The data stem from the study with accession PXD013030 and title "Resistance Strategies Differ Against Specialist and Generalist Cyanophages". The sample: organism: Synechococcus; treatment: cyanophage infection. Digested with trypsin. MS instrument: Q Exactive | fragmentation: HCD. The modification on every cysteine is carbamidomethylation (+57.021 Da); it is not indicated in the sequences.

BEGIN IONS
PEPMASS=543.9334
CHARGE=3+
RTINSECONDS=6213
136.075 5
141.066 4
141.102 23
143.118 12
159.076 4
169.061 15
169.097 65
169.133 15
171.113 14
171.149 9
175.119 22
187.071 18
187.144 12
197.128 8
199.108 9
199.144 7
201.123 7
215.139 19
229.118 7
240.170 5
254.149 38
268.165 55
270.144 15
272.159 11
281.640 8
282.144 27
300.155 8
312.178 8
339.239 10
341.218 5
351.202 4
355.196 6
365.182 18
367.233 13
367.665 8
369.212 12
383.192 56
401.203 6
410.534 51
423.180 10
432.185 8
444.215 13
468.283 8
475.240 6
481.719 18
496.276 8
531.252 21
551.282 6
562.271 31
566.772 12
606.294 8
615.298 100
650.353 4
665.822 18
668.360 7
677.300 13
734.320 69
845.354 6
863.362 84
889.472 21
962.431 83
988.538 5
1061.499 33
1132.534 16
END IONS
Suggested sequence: EGITPAVVEGDSYHR
Assignment confidence: 0.99
Modified residues: none
Molecular formula: C70H108N20O25
Monoisotopic mass: 1628.7794 Da
Explained intensity: 85%
Backbone bonds with an ion: 13 of 14
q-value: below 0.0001
Stretches of unproven order: E1-G2
Peak labels:
136.075 Y immonium
141.102 internal PA-CO
143.118 internal GI-CO
159.076 a2
169.061 b2-H2O
169.097 internal PA
171.113 internal GI
171.149 internal VV-CO
175.119 y1
187.071 b2
187.144 internal IT-CO
197.128 internal IT-H2O
199.108 internal TP
199.144 internal VV
201.123 internal VE-CO
215.139 internal IT
229.118 internal VE
268.165 internal PAV
270.144 internal TPA
272.159 a3
281.640 y4²⁺
282.144 b3-H2O
300.155 b3
312.178 y2
367.233 internal PAVV
367.665 y6²⁺
369.212 internal GITP
383.192 b4-H2O
401.203 b4
423.180 y7-H2O²⁺
432.185 y7²⁺
444.215 y12³⁺
475.240 y3
481.719 y8²⁺
496.276 internal PAVVE
531.252 y9²⁺
551.282 b6-H2O
562.271 y4
566.772 y10²⁺
606.294 y11-H2O²⁺
615.298 y11²⁺
650.353 b7-H2O
665.822 y12²⁺
668.360 b7
677.300 y5
734.320 y6
845.354 y7-H2O
863.362 y7
962.431 y8
1061.499 y9
1132.534 y10